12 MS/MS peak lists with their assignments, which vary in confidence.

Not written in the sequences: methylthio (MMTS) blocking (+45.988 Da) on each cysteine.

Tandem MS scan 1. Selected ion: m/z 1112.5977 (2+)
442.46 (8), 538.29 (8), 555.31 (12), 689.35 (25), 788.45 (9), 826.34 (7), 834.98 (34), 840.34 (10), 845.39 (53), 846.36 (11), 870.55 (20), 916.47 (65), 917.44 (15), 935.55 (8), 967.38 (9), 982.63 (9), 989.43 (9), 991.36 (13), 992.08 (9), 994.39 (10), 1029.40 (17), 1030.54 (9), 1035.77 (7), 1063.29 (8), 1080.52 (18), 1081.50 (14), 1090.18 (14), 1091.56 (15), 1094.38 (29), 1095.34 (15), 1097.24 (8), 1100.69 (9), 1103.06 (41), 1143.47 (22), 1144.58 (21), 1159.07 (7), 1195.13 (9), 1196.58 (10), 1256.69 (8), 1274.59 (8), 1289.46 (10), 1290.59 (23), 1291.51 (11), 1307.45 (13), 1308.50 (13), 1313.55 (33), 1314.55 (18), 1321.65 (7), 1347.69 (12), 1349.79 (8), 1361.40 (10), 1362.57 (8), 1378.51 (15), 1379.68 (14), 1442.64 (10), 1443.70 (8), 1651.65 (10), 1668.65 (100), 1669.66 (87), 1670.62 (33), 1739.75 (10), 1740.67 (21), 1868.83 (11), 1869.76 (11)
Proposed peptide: QIIEAPEEGLNIAGVESNLVK as its M+1 isotope
Confidence in the match: probable
Not ruled out: nothing close
Chemical formula: C97H163N25O34
From protein: Replication protein A C-terminal domain-containing protein (BEMITA_LOCUS5214, A0A9P0A845)
Fragment assignments: y6 (689.35); y7 (788.45); y8 (845.39); y9 (916.47); y10 (1029.40); y11 (1143.47); y12 (1256.69); y13 (1313.55); y14 (1442.64); y16 (1668.65); y16^2 (834.98); y17 (1739.75); y17^2 (870.55); y18 (1868.83); y19^2 (991.36); b5 (555.31); b9 (967.38); b10 (1080.52); b12 (1307.45); b13 (1378.51); y16-17 (1651.65); b5-17 (538.29); b10-17 (1063.29); b12-18 (1289.46); b12-17 (1290.59); b13-17 (1361.40); precursor-18^2 (1103.06); y8 isotope (846.36); y9 isotope (917.44); y10 isotope (1030.54); b10 isotope (1081.50); b12-17 isotope (1291.51); y13 isotope (1314.55); b13-17 isotope (1362.57); b13 isotope (1379.68); y14 isotope (1443.70); y16 isotope (1669.66); y18 isotope (1869.76)

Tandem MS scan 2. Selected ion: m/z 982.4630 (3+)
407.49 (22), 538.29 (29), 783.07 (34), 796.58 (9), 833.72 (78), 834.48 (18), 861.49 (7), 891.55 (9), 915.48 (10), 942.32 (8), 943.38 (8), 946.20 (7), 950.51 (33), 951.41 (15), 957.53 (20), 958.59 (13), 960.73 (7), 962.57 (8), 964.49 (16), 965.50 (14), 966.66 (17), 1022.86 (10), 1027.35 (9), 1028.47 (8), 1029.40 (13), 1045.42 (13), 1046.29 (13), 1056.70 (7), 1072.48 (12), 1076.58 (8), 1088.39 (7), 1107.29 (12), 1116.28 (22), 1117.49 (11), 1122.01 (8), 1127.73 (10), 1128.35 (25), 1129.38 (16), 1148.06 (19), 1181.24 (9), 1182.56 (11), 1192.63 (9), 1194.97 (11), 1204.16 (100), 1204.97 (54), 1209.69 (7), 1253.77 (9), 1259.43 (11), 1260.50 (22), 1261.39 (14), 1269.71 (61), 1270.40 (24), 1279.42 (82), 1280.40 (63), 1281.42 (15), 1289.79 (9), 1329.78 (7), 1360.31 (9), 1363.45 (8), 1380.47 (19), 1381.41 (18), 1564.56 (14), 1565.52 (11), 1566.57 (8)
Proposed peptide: LIDEICQIAAYTPSSTYSQYIMPYK as its M+1 isotope
Confidence in the match: favoured
Not ruled out: LIDEICQ(deam)IAAYTPSSTYSQYIMPYK (outside chance)
Fragment assignments under the best match: y7 (942.32); y8 (1029.40); y14^2 (833.72); y16^2 (950.51); y20^2 (1181.24); b9 (1045.42); b10 (1116.28); b11 (1279.42); b21^2 (1204.16); b22^2 (1269.71); b9-18 (1027.35); b19-18^2 (1056.70); b21-18^2 (1194.97); b22-18^2 (1260.50); a10 (1088.39); y13^2 or b14^2 (783.07); y11 or b12 (1380.47); y13 or b14 (1564.56); b11 isotope (1280.40)

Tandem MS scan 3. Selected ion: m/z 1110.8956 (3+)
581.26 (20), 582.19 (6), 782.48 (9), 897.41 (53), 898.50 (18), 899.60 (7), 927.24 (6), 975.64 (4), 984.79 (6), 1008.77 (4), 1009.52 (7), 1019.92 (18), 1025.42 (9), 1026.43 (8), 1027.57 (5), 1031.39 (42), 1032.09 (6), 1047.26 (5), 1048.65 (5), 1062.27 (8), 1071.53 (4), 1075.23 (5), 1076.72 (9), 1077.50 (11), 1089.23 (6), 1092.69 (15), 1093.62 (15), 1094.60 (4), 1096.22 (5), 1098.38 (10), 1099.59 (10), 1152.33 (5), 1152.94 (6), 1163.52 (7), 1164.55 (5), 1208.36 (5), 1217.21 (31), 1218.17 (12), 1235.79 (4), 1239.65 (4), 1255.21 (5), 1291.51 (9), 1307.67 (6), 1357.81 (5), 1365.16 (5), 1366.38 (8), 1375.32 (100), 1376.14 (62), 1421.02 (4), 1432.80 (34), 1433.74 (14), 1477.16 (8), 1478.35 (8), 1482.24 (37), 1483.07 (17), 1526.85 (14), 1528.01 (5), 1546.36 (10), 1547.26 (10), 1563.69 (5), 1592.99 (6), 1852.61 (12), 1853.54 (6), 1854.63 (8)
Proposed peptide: THKVDPQATVTIWSSDSNQAHEPPVNIVMK as its M+1 isotope
Confidence in the match: secure
Not ruled out: nothing close
Chemical formula: C145H229N41O47S
From protein: Lamin (BEMITA_LOCUS12440, A0A9P0F6I9)
Fragment assignments: y8 (897.41); y10 (1163.52); y14 (1563.69); y18^2 (1019.92); y19^2 (1076.72); y25^2 (1375.32); y26^2 (1432.80); y27^2 (1482.24); y28^2 (1546.36); y28^3 (1031.39); b5 (581.26); b10 (1077.50); b12 (1291.51); b19^2 (1048.65); b21^2 (1152.94); b22^2 (1217.21); b27^2 (1477.16); b28^2 (1526.85); y9-17 (1009.52); y28-18^3 or y28-17^3 (1025.42); y8 isotope (898.50); y10 isotope (1164.55)

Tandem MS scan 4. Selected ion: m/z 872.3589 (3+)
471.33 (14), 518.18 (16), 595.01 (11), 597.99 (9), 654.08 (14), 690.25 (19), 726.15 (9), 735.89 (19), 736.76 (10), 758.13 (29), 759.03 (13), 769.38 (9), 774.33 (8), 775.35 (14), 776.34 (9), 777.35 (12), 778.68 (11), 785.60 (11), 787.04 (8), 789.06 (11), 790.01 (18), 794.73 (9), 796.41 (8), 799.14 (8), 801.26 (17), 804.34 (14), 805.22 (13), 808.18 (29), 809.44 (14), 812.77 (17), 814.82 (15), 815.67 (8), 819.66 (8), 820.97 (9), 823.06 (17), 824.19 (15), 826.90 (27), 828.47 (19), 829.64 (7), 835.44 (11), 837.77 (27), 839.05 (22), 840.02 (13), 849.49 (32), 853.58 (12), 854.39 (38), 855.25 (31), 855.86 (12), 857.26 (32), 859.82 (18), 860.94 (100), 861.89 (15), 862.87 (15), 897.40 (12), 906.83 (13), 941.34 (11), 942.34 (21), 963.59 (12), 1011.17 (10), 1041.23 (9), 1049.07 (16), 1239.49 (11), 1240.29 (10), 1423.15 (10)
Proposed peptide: HNNNDNN(deam)NKNENNHHNGDANASR
Confidence in the match: outside chance
Not ruled out: HNNNDNNN(deam)KNENNHHNGDANASR (outside chance); HNNNDN(deam)NNKNENNHHNGDANASR (outside chance); HNNNDNNNKNENN(deam)HHNGDANASR (outside chance)
Fragment assignments under the best match: y5 (518.18); y7 (690.25); y8 (804.34); y9 (941.34); y9^2 (471.33); y12^2 (654.08); y14^2 (775.35); y18^2 (1011.17); y22^2 (1239.49); y22^3 (826.90); b5 (595.01); b13^2 (769.38); b14^2 (837.77); b16^2 (963.59); b15-18^2 (897.40)

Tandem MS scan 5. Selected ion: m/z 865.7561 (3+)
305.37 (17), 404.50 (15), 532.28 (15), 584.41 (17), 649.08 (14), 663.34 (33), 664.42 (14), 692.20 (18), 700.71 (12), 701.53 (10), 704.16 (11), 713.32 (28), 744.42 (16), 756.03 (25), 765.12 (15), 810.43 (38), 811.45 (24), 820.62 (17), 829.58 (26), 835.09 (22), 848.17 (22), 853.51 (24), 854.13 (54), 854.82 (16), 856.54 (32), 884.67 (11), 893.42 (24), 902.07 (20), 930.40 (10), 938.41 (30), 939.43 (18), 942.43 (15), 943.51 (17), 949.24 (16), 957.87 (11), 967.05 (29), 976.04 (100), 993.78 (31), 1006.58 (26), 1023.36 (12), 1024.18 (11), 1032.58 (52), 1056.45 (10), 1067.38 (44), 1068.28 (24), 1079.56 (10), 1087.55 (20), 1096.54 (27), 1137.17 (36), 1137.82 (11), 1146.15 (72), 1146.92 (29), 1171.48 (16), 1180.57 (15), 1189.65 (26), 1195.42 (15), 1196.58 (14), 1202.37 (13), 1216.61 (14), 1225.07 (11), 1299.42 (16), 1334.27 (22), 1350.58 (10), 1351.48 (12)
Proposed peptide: KIQTIEN(deam)DLDQTQEQFMQVSAK
Confidence in the match: probable
Not ruled out: nothing close
Chemical formula: C110H179N29O41S
Fragment assignments: y5 (532.28); y6 (663.34); y7 (810.43); y8 (938.41); y9 (1067.38); y10 (1195.42); y11^2 (649.08); y17^2 (1006.58); b5 (584.41); b6 (713.32); b8 (943.51); b9 (1056.45); b10 (1171.48); b12^2 (700.71); b13^2 (765.12); b14^2 (829.58); b15^2 (893.42); b16^2 (967.05); b17^2 (1032.58); b18^2 (1096.54); b19^2 (1146.15); b20^2 (1189.65); b13-18^2 (756.03); b16-18^2 (957.87); b18-18^2 (1087.55); b19-18^2 (1137.17); b20-18^2 (1180.57); b21^2 or y21-18^2 (1225.07); y6 isotope (664.42); y7 isotope (811.45); y8 isotope (939.43); y9 isotope (1068.28); y10 isotope (1196.58)

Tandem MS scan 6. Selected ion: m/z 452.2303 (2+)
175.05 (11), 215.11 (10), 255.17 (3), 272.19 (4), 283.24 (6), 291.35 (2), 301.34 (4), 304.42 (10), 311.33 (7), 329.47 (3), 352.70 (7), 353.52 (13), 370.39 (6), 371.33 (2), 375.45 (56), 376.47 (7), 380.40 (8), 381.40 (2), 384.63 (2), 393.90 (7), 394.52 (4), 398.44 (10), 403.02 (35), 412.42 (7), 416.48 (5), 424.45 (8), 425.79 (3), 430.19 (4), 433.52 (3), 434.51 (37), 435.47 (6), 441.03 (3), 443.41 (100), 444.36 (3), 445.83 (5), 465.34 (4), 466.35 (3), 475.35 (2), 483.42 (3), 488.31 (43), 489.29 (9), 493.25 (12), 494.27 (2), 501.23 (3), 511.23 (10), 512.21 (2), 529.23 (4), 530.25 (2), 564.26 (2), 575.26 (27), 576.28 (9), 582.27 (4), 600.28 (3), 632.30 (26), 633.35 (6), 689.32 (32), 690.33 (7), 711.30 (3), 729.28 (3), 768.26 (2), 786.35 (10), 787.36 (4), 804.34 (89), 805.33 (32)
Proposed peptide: VN(deam)GGSIAER
Confidence in the match: secure
Not ruled out: nothing close
Chemical formula: C36H62N12O15
From protein: PDZ and LIM domain protein Zasp (BEMITA_LOCUS6329, A0A9P0CF36)
Fragment assignments: y1 (175.05); y4 (488.31); y5 (575.26); y6 (632.30); y7 (689.32); y8 (804.34); y8^2 (403.02); b2 (215.11); b3 (272.19); b6 (529.23); b7 (600.28); b8 (729.28); y8-18 (786.35); b6-18 (511.23); b7-18 (582.27); b8-18 (711.30); a6 (501.23); precursor-18^2 (443.41); y4 isotope (489.29); y5 isotope (576.28); y6 isotope (633.35); y7 isotope (690.33); y8 isotope (805.33)

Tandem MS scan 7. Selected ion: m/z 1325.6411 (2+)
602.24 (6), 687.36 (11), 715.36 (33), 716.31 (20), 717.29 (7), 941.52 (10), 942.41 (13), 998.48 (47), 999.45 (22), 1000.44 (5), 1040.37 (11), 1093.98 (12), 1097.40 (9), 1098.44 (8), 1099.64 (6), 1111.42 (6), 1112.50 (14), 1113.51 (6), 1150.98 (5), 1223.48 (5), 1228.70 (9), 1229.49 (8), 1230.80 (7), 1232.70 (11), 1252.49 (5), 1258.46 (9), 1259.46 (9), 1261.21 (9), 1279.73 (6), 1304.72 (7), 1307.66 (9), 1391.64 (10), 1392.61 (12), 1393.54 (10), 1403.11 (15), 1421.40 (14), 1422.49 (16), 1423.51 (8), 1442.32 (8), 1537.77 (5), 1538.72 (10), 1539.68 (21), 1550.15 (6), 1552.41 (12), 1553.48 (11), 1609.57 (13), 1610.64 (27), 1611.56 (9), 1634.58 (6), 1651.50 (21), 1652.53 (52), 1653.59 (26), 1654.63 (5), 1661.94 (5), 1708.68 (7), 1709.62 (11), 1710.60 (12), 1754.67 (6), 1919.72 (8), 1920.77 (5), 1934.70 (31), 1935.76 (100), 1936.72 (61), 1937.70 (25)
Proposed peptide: GEYDHLPEVAFYMVGPIEEVVQ(deam)K
Confidence in the match: favoured
Not ruled out: nothing close
Fragment assignments: y8 (942.41); y12 (1392.61); y13 (1539.68); y14 (1610.64); y15 (1709.62); y17 (1935.76); y19^2 (1093.98); y20^2 (1150.98); y21^2 (1232.70); b5 (602.24); b6 (715.36); b8 (941.52); b9 (1040.37); b10 (1111.42); b11 (1258.46); b12 (1421.40); b13 (1552.41); b14 (1651.50); b15 (1708.68); b22^2 (1252.49); y21-18^2 (1223.48); b14-17 (1634.58); b6 isotope (716.31); y12 isotope (1393.54); b13 isotope (1553.48); y14 isotope (1611.56); y15 isotope (1710.60); y17 isotope (1936.72)

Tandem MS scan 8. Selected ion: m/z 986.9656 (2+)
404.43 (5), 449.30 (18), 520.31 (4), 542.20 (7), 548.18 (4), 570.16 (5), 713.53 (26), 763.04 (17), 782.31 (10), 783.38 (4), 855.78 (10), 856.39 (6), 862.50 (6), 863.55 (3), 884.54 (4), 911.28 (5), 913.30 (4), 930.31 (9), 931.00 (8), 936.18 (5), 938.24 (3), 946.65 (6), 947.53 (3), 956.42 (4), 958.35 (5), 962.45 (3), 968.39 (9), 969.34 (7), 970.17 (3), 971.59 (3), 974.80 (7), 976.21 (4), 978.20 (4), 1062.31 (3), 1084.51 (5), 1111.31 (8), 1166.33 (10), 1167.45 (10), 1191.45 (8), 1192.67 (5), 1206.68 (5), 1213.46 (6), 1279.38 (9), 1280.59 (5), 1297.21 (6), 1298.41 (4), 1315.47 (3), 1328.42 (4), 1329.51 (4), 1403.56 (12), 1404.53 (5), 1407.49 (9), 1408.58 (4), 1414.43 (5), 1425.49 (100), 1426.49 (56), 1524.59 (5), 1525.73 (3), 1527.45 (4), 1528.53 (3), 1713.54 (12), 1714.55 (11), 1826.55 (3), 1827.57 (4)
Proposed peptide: ICWVPDEAEGFVLGEIK with a sodium ion in place of a proton (+21.982 Da); the site is not settled
Confidence in the match: probable
Not ruled out: nothing close
From protein: Myosin heavy chain, muscle (BEMITA_LOCUS1370, A0A9P0A0Z4)
Fragment assignments: y8 (862.50); y11 (1191.45); y12 (1328.42); y13 (1425.49); y13^2 (713.53); y14 (1524.59); y14^2 (763.04); y15^2 (855.78); y16^2 (930.31); b3 (449.30); b4 (548.18); b6 (782.31); b7 (911.28); b9 (1111.31); b11 (1315.47); b12 (1414.43); b13 (1527.45); b15 (1713.54); b16 (1826.55); y5-17 (542.20); y13-18 (1407.49); a4 (520.31); b6 isotope (783.38); y8 isotope (863.55); y12 isotope (1329.51); y13 isotope (1426.49); y14 isotope (1525.73); b13 isotope (1528.53); b15 isotope (1714.55); b16 isotope (1827.57)

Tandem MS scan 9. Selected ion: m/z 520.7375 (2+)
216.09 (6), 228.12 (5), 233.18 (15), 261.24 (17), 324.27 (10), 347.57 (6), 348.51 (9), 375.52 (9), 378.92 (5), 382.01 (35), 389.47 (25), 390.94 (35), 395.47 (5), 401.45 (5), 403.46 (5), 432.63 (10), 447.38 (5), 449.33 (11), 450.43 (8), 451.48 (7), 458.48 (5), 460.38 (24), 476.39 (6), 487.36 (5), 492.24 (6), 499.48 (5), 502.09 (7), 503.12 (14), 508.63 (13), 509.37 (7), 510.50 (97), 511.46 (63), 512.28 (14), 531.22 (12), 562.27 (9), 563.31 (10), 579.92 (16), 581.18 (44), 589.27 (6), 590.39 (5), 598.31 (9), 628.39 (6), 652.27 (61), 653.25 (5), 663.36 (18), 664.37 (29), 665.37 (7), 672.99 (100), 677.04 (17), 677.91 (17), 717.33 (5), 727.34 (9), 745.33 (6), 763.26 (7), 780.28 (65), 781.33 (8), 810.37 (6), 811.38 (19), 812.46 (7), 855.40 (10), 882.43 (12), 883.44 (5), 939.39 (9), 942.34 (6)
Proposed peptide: FLQAAN(deam)ACR
Confidence in the match: probable
Not ruled out: nothing close
Chemical formula: C43H69N13O13S2
Fragment assignments: y2 (324.27); y4 (510.50); y5 (581.18); y6 (652.27); y7 (780.28); y7^2 (390.94); y8^2 (447.38); b2 (261.24); b3 (389.47); b4 (460.38); b5 (531.22); b7 (717.33); y4-18 (492.24); y7-17 (763.26); b6-18 (628.39); a2 (233.18); y6 isotope (653.25); y7 isotope (781.33)

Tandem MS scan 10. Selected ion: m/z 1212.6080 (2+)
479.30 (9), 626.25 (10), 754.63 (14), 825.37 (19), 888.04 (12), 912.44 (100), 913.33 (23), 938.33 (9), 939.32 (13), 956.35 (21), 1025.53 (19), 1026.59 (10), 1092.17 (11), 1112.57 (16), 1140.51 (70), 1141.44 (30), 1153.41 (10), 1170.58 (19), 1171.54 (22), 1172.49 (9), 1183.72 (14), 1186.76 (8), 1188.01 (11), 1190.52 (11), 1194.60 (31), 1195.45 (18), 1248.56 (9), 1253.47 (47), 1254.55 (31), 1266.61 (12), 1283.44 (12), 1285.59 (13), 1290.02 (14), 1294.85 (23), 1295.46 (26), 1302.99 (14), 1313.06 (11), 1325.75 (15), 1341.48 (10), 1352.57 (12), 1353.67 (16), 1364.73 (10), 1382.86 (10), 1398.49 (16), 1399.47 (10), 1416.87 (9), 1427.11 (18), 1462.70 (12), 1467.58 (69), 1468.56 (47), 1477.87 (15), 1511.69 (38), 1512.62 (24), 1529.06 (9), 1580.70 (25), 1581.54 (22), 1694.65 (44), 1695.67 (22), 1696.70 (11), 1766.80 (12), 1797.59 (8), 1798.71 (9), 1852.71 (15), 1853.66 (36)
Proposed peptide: AQSGVQSANIDVIDISAQFFGQK as its M+1 isotope
Confidence in the match: favoured
Not ruled out: AQSGVQSAN(deam)IDVIDISAQFFGQK (outside chance)
Fragment assignments under the best match: y4 (479.30); y5 (626.25); y7 (825.37); y8 (912.44); y9 (1025.53); y10 (1140.51); y11 (1253.47); y12 (1352.57); y13 (1467.58); y15 (1694.65); y17 (1852.71); y21^2 (1112.57); b10 (956.35); b12 (1170.58); b13 (1283.44); b14 (1398.49); b15 (1511.69); b10-18 (938.33); b10-17 (939.32); b12-17 (1153.41); b13-17 (1266.61); y14 or b16-18 (1580.70); y8 isotope (913.33); y9 isotope (1026.59); y10 isotope (1141.44); y11 isotope (1254.55); b14 isotope (1399.47); y13 isotope (1468.56); b15 isotope (1512.62); y15 isotope (1695.67)

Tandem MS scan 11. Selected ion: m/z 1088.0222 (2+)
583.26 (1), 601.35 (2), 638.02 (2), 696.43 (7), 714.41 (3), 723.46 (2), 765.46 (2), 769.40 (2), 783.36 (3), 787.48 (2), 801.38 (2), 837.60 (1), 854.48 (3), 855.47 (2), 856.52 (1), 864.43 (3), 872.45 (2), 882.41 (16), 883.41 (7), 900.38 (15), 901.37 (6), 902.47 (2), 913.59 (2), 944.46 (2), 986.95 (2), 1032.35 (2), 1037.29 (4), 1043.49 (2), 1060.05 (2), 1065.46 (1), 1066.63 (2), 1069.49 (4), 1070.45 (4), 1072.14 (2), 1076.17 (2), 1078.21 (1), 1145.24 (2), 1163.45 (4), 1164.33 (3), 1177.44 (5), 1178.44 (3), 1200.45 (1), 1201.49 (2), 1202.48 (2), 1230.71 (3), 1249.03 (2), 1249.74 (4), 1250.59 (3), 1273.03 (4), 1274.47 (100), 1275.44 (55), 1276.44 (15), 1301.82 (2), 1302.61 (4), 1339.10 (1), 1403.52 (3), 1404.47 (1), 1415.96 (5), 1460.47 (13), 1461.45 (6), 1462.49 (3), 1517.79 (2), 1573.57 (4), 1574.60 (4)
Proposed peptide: WTVDVIGEPPPEMNWTFR as its M+1 isotope
Confidence in the match: probable
Not ruled out: nothing close
Chemical formula: C101H144N24O28S
From protein: non-specific serine/threonine protein kinase (BEMITA_LOCUS13833, A0A9P0AP93)
Fragment assignments: y9 (1177.44); y10 (1274.47); y11 (1403.52); y12 (1460.47); y13 (1573.57); y13^2 (787.48); b6 (714.41); b8 (900.38); b8-18 (882.41); b12-18 (1302.61); b8-18 isotope (883.41); b8 isotope (901.37); y9 isotope (1178.44); y10 isotope (1275.44); y11 isotope (1404.47); y12 isotope (1461.45); y13 isotope (1574.60)

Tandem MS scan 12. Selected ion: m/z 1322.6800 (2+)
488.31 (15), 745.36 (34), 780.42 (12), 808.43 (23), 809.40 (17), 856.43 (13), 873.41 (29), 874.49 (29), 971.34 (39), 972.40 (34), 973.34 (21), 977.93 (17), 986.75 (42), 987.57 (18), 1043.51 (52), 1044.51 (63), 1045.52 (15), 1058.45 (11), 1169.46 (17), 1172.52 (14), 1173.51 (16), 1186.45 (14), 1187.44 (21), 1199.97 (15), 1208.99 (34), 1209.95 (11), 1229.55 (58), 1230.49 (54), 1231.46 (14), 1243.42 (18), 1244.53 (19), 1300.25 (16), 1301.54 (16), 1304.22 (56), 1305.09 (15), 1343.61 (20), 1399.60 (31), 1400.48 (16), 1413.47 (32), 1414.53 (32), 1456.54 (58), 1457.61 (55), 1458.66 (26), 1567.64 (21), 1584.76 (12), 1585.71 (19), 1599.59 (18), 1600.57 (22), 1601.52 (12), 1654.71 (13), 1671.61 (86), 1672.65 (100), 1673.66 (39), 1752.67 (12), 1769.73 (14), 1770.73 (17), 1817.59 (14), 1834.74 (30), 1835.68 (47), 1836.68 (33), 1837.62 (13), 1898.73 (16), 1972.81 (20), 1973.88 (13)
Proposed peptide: IITVEDHYSQ(deam)GGLGEAVQSAVALER as its M+1 isotope
Confidence in the match: probable
Not ruled out: nothing close
Chemical formula: C114H183N31O41
From protein: transketolase (BEMITA_LOCUS270, A0A9N9ZYM0)
Fragment assignments: y4 (488.31); y7 (745.36); y8 (873.41); y10 (1043.51); y11 (1172.52); y12 (1229.55); y14 (1399.60); y15 (1456.54); y16 (1585.71); y17 (1672.65); y18 (1835.68); y19 (1972.81); y19^2 (986.75); y20^2 (1044.51); y23^2 (1208.99); b7 (808.43); b8 (971.34); b9 (1058.45); b10 (1187.44); b11 (1244.53); b12 (1301.54); b13 (1414.53); b15 (1600.57); b16 (1671.61); b17 (1770.73); b18 (1898.73); y8-17 (856.43); y16-18 (1567.64); b10-18 (1169.46); b17-18 (1752.67); a7 (780.42); b16-17 or y17-18 (1654.71); y12 isotope (1230.49); y14 isotope (1400.48); y15 isotope (1457.61); b15 isotope (1601.52); y17 isotope (1673.66); y18 isotope (1836.68); y19 isotope (1973.88)

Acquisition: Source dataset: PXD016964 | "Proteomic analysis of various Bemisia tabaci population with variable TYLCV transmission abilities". Material from Bemisia tabaci was analysed. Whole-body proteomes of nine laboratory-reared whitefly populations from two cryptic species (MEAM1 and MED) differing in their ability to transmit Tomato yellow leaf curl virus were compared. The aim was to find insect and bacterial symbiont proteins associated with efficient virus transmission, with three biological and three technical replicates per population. Recorded for this sample: material: whole adult insects; medium: cotton seedlings. The digesting enzyme was trypsin. Which instrument? LTQ Orbitrap Velos. Fragment tolerance: 0.5 m/z.